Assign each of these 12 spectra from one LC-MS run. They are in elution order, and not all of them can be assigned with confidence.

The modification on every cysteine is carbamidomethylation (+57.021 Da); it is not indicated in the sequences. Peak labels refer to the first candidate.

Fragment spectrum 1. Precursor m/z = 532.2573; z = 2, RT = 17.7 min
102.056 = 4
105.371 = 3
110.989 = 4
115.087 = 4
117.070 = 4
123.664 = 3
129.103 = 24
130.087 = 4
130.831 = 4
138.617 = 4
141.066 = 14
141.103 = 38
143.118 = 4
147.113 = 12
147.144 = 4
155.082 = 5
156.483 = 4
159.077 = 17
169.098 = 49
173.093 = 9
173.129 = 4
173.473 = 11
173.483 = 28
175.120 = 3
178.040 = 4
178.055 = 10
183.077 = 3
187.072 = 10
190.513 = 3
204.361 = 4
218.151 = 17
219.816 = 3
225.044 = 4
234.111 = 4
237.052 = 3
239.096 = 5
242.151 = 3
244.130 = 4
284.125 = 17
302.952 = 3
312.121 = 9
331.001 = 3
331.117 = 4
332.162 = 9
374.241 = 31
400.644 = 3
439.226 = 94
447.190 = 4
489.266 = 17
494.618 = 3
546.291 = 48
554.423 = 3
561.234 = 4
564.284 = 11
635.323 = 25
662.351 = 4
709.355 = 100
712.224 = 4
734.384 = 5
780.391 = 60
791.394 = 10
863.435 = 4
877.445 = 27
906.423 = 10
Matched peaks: 147.113 is y(1); 218.151 is y(2); 564.284 is y(5); 635.323 is y(6); 734.384 is y(7); 863.435 is y(8); 129.103 is y(1)-H2O; 130.087 is y(1)-NH3; 183.077 is b(2)-H2O; 312.121 is b(3)-H2O; 102.056 is a(1); 173.093 is a(2)
Best hit: EAEVASMQAK
Reliability: high, 90%

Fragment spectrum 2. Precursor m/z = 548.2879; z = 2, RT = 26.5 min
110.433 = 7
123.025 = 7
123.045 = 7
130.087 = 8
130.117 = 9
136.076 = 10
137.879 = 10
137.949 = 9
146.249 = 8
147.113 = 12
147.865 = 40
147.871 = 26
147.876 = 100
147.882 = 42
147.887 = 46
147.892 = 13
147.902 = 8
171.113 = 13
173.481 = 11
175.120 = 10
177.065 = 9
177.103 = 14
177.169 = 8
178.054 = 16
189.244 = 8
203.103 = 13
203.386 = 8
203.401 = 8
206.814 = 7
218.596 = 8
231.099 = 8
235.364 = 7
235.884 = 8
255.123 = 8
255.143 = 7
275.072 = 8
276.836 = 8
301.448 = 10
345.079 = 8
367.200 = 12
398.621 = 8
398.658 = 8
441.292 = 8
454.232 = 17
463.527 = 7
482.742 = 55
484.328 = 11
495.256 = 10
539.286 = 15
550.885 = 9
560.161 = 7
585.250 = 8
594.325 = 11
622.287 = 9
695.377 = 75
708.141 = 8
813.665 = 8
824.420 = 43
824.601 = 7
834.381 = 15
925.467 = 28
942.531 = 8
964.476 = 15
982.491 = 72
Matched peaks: 147.113 is y(1); 367.200 is y(3); 495.256 is y(4); 594.325 is y(5); 695.377 is y(6); 824.420 is y(7); 925.467 is y(8); 982.491 is y(9); 171.113 is b(2); 130.087 is y(1)-NH3; 454.232 is y(8)-H2O 2+; 964.476 is y(9)-H2O; 482.742 is y(9)-H2O 2+; 539.286 is parent-H2O 2+; 136.076 is Y immonium
Best hit: LGTETVQGYK
Reliability: very high, 99%

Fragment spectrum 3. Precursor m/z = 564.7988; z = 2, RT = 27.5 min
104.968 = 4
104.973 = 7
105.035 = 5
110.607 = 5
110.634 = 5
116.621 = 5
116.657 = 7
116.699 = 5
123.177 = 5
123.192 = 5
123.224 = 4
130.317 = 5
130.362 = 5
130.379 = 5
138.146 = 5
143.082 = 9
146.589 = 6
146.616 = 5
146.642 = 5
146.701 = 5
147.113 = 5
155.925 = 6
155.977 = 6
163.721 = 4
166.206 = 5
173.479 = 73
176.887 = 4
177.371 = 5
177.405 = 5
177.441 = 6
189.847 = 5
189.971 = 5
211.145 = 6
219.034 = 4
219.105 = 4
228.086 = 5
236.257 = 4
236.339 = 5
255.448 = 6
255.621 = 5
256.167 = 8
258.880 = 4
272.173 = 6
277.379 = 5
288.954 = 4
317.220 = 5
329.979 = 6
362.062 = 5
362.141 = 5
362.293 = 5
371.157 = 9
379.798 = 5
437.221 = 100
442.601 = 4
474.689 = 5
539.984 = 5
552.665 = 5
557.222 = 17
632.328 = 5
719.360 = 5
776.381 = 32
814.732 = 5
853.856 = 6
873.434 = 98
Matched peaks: 147.113 is y(1); 317.220 is y(3); 632.328 is y(6); 719.360 is y(7); 776.381 is y(8); 873.434 is y(9); 437.221 is y(9) 2+; 143.082 is b(2); 256.167 is b(3); 211.145 is internal LP; 371.157 is internal PGSE; 557.222 is internal PGSEAD
Best hit: AALPGSEADVAK
Reliability: very high, 99%

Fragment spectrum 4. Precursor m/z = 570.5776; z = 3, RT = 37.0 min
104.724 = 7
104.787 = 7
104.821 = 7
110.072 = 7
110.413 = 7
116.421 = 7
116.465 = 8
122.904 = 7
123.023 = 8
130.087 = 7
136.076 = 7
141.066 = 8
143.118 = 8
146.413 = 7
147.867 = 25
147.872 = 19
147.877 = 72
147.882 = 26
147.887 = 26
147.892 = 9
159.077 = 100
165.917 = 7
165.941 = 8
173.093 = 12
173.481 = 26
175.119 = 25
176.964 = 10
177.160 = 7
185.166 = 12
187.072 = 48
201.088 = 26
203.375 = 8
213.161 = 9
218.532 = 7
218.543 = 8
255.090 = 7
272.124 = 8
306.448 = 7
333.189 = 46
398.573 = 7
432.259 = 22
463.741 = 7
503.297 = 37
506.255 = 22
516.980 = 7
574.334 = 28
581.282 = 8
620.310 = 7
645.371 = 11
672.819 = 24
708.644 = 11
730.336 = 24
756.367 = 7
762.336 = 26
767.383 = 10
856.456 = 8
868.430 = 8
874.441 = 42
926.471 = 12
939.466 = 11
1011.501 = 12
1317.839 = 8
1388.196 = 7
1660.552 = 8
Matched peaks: 175.119 is y(1); 333.189 is y(3); 432.259 is y(4); 503.297 is y(5); 574.334 is y(6); 645.371 is y(7); 874.441 is y(9); 1011.501 is y(10); 506.255 is y(10) 2+; 762.336 is y(14) 2+; 187.072 is b(2); 730.336 is y(14)-CH4SO 2+; 159.077 is a(2); 110.072 is H immonium; 136.076 is Y immonium
Best hit: DADSM[+15.9949]YHNDAAAVSAR
Reliability: very high, 99%

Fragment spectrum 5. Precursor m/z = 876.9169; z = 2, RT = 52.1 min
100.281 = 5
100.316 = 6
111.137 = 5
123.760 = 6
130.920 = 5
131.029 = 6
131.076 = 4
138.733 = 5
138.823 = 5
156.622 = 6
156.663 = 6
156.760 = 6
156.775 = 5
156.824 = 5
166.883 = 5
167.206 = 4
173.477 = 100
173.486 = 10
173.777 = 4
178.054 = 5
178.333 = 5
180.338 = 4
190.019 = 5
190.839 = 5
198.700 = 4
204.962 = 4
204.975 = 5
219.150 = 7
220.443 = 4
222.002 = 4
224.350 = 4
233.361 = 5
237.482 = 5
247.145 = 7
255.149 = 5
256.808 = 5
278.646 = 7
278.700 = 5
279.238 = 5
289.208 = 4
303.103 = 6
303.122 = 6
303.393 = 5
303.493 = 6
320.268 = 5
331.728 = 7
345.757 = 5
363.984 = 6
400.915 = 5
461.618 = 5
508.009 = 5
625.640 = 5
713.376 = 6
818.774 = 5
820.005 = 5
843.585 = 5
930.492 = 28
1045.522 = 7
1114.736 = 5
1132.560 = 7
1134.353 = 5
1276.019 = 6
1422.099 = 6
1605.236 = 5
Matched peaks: 930.492 is y(8); 1045.522 is y(9); 247.145 is b(2); 1132.560 is b(11); 219.150 is a(2)
Best hit: VFTSDASDPLVEDTTR
Reliability: high, 90%

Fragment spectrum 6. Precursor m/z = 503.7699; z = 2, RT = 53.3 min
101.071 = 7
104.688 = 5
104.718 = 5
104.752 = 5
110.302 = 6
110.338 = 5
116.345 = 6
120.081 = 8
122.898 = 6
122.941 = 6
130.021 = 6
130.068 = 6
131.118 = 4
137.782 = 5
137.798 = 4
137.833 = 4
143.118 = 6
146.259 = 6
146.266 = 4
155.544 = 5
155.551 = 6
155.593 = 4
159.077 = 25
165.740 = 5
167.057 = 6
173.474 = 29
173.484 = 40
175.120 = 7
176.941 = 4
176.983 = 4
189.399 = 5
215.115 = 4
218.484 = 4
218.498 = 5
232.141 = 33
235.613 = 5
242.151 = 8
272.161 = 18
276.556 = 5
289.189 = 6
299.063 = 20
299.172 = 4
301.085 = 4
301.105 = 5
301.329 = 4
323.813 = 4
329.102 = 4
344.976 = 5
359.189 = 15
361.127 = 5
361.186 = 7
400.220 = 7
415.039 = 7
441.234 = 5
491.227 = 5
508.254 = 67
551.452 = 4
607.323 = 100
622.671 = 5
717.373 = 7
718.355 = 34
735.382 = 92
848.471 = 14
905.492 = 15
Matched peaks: 175.120 is y(1); 232.141 is y(2); 361.186 is y(3); 508.254 is y(4); 607.323 is y(5); 735.382 is y(6); 848.471 is y(7); 905.492 is y(8); 159.077 is b(2); 272.161 is b(3); 400.220 is b(4); 215.115 is y(2)-NH3; 491.227 is y(4)-NH3; 717.373 is y(6)-H2O; 718.355 is y(6)-NH3; 359.189 is y(6)-H2O 2+; 242.151 is internal LQ; 299.172 is internal GLQ; 101.071 is Q immonium; 120.081 is F immonium
Best hit: TGLQVFEGR
Reliability: very high, 99%

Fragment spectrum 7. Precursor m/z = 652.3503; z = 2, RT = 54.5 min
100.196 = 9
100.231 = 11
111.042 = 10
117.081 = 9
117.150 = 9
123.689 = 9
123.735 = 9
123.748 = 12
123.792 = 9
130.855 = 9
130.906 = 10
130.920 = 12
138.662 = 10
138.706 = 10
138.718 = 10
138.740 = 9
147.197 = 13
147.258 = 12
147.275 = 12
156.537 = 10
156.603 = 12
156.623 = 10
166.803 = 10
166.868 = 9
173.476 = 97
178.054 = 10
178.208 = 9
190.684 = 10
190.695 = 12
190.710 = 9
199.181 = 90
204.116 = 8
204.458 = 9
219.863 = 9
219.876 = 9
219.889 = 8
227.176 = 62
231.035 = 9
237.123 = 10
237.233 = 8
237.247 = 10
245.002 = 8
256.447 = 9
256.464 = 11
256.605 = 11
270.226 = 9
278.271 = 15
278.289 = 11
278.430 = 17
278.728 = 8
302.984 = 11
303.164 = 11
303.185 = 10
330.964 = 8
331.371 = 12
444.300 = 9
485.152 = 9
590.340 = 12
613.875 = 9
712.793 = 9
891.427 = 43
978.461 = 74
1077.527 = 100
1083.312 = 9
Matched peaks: 590.340 is y(5); 891.427 is y(8); 978.461 is y(9); 1077.527 is y(10); 227.176 is b(2); 199.181 is a(2)
Best hit: ILVSGEDVCALK
Reliability: high, 90%

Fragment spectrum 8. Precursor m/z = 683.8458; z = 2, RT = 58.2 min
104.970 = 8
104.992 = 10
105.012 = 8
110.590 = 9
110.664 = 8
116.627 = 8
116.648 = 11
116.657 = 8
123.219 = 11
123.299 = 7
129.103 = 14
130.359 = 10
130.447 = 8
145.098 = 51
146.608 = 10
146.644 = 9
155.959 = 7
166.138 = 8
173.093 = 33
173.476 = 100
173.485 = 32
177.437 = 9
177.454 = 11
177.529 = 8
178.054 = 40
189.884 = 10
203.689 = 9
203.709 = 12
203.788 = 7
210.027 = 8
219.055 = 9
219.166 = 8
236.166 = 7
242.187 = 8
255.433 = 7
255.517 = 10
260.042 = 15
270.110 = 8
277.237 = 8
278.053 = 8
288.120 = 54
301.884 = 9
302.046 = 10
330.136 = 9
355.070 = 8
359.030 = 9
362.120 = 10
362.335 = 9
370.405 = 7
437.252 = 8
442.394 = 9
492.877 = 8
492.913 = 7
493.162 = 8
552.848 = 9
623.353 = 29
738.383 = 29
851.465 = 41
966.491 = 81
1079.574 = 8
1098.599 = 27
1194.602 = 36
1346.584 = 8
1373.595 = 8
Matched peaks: 437.252 is y(3); 623.353 is y(5); 738.383 is y(6); 851.465 is y(7); 966.491 is y(8); 1079.574 is y(9); 1194.602 is y(10); 173.093 is b(2); 288.120 is b(3); 270.110 is b(3)-H2O; 145.098 is a(2)
Best hit: TADLDLDSVYVR
Reliability: very high, 99%

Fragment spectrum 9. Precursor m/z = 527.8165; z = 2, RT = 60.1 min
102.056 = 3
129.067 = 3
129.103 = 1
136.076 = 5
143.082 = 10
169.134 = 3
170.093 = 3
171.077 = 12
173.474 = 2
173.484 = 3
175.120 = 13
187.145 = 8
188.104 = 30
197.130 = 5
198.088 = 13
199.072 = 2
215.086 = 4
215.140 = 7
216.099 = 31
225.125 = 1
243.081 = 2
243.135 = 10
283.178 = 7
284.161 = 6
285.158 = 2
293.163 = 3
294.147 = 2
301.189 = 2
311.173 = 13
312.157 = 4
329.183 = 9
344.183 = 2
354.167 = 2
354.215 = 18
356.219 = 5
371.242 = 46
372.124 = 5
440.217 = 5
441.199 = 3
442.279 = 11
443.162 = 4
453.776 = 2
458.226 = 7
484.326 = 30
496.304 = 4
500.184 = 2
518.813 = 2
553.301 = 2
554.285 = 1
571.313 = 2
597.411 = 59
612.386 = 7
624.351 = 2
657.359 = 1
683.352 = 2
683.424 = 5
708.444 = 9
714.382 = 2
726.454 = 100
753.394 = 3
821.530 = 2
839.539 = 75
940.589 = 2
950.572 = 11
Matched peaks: 175.120 is y(1); 371.242 is y(3); 484.326 is y(4); 597.411 is y(5); 726.454 is y(6); 839.539 is y(7); 940.589 is y(8); 216.099 is b(2); 329.183 is b(3); 458.226 is b(4); 571.313 is b(5); 354.215 is y(3)-NH3; 708.444 is y(6)-H2O; 821.530 is y(7)-H2O; 198.088 is b(2)-H2O; 199.072 is b(2)-NH3; 311.173 is b(3)-H2O; 312.157 is b(3)-NH3; 440.217 is b(4)-H2O; 441.199 is b(4)-NH3; 553.301 is b(5)-H2O; 554.285 is b(5)-NH3; 188.104 is a(2); 301.189 is a(3); 518.813 is parent-H2O 2+; 169.134 is internal PV-CO; 187.145 is internal TL-CO; 197.130 is internal PV; 215.140 is internal TL; 225.125 is internal LE-H2O; 243.135 is internal LE; 344.183 is internal TLE; 356.219 is internal LEL; 102.056 is E immonium
Best hit: NTLELIPVR
Reliability: very high, 99%

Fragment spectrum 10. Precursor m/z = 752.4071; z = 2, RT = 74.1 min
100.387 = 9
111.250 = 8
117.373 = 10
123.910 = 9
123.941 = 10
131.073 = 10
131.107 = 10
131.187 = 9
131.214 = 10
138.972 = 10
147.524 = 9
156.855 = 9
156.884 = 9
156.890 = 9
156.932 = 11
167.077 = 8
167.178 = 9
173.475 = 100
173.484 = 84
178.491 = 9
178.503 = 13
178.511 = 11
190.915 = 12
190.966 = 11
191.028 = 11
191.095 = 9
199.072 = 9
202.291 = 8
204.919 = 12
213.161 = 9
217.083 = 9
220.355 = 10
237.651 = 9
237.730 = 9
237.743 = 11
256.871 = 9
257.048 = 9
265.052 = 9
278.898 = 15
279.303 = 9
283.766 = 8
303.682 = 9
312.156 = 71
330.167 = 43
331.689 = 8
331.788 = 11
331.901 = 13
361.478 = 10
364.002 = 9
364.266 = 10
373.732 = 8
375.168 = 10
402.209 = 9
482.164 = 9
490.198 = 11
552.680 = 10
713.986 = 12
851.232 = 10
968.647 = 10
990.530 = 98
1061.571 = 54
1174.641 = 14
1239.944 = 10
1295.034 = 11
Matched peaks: 990.530 is y(9); 1061.571 is y(10); 1174.641 is y(11); 217.083 is b(2); 330.167 is b(3); 199.072 is b(2)-H2O; 312.156 is b(3)-H2O; 375.168 is internal PYN; 490.198 is internal PYND
Best hit: DTLLAPYNDLAAVK
Reliability: high, 90%

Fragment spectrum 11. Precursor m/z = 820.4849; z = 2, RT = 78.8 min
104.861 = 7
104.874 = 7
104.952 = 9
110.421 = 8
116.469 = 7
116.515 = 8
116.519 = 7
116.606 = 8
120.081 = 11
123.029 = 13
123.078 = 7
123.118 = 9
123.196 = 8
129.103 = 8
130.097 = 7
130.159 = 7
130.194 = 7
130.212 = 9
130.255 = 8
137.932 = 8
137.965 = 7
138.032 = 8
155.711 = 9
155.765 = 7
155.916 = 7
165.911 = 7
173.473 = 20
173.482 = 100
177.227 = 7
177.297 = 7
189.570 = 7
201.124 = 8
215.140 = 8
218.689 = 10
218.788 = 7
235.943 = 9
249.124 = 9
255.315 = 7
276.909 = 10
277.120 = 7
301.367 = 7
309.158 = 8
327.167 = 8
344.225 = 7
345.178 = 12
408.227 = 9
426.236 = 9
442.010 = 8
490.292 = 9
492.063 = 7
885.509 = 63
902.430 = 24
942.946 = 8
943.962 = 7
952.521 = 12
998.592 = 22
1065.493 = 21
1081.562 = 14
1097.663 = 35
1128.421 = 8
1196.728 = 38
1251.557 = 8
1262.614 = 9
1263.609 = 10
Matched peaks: 490.292 is y(4); 885.509 is y(8); 998.592 is y(9); 1097.663 is y(10); 1196.728 is y(11); 345.178 is b(4); 327.167 is b(4)-H2O; 426.236 is b(5)-H2O; 129.103 is a(2)
Best hit: GVSTVVVLPQAVTELK
Reliability: high, 90%

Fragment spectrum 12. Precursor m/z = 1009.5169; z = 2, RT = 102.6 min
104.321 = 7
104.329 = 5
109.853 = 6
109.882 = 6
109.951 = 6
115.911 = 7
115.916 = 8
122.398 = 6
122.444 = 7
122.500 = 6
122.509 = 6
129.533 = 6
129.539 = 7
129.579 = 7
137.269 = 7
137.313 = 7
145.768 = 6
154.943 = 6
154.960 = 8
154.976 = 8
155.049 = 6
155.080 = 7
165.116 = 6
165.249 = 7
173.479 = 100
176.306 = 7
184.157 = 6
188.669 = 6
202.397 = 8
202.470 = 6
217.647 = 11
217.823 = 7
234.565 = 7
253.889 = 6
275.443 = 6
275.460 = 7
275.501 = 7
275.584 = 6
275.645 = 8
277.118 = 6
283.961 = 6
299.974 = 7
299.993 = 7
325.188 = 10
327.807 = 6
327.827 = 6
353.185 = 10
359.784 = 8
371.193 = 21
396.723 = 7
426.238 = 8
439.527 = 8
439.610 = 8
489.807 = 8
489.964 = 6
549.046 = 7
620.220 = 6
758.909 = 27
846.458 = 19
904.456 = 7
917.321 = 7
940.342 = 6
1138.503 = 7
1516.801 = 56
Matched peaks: 846.458 is y(7); 1516.801 is y(13); 758.909 is y(13) 2+; 371.193 is b(4); 353.185 is b(4)-H2O
Best hit: EIGAMPGQFQLSLQELEK
Reliability: low, 60%
Runners-up: other - low, 40%

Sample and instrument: Sample from Nitratidesulfovibrio vulgaris str. Hildenborough. The study examines how the sulfonamide antibiotic sulfamethoxazole (SMX) affects the physiology and proteome of the sulfate-reducing bacterium Nitratidesulfovibrio vulgaris Hildenborough, which transforms SMX anaerobically. Triplicate cultures grown on hydrogen plus acetate with sulfate, with or without 100 µM SMX, and SMX cultures grown with lactate and sulfate were harvested in stationary phase for label-free shotgun proteomics. The sample: strain: Hildenborough DSM 644; material: whole cell pellet; treatment: no sulfamethoxazole; dose: 0 µM; medium: hydrogen, acetate, sulfate; time: day 31, late stationary phase; extract: tryptic digest of crude extract. The proteins underwent trypsin digestion. Spectra were recorded on Orbitrap Fusion using HCD fragmentation.